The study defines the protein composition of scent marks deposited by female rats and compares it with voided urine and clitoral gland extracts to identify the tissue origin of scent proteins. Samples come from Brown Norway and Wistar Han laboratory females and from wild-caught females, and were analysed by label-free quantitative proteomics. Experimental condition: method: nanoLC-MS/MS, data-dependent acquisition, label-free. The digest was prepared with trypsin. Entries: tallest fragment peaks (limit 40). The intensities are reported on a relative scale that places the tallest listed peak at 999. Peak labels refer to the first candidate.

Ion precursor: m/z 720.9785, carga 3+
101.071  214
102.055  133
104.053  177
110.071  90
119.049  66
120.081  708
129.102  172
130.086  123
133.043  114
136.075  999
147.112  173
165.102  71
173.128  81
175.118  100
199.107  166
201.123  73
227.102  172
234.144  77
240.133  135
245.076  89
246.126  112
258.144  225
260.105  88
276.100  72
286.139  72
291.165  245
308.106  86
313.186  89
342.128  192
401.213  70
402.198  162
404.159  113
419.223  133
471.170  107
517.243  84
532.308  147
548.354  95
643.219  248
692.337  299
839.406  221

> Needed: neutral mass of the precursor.
2159.914 Da, found by subtracting 1.00728 from the m/z and multiplying the difference by 3.

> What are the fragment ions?
101.071  imm Q
102.055  imm E
104.053  imm M
120.081  imm F
129.102  y1-18
130.086  y1-17
133.043  imm C(cam)
136.075  imm Y
147.112  y1
173.128  a2
199.107  int PE-28
201.123  b2
227.102  int PE
234.144  y2
240.133  b3-18
245.076  int ED
258.144  b3
260.105  int MQ
276.100  int SGM
291.165  y3
308.106  int FC[+57.0215]
342.128  int PED
401.213  y4-18
402.198  y4-17
404.159  int SGMQ
419.223  y4
471.170  int YFC[+57.0215]
517.243  b5
532.308  y5
643.219  int PEDEGD
692.337  y6
839.406  y7

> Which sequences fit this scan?
ISGMQPEDEGDYFC[+57.0215]LQGSK
Probability correct: 0.99

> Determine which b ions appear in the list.
b2, b3 and b5.